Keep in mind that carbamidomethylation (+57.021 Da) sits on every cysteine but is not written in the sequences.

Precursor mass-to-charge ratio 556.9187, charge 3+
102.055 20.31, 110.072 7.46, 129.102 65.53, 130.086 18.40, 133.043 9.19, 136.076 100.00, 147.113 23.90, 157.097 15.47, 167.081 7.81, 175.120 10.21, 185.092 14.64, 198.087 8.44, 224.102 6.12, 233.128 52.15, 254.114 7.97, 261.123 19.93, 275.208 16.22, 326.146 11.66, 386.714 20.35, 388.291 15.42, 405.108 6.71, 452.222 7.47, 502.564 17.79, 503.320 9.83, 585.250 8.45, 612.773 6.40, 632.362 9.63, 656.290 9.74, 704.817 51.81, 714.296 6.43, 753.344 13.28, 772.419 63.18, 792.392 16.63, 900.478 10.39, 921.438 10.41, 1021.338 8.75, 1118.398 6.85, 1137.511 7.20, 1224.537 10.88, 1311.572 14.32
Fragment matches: 102.055 [imm. E]; 129.102 [y1-18]; 130.086 [y1-17]; 133.043 [imm. C(cam)]; 136.076 [imm. Y]; 147.113 [y1]; 157.097 [internal-PS-28]; 167.081 [internal-PS-18]; 185.092 [internal-PS]; 233.128 [a2]; 261.123 [b2]; 275.208 [y2]; 388.291 [y3]; 405.108 [internal-CED]; 502.564 [y13^3+]; 503.320 [y4]; 585.250 [internal-PPSSSE]; 612.773 [y10^2+]; 632.362 [y5]; 656.290 [y11^2+]; 704.817 [y12^2+]; 753.344 [y13^2+]; 792.392 [y6]; 921.438 [y7]; 1137.511 [y9]; 1224.537 [y10]; 1311.572 [y11]
Proposed sequence: YPPSSSEECEDIKK
Confidence: confident, 99%
Molecular formula: C70H109N17O28S; Explained intensity: 77%; Organism: Homo sapiens; Precursor neutral mass: 1667.734 Da

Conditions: The sample comes from Homo sapiens. Sample conditions: material: ejaculated spermatozoa. The protease here was trypsin. Acquired with HCD fragmentation.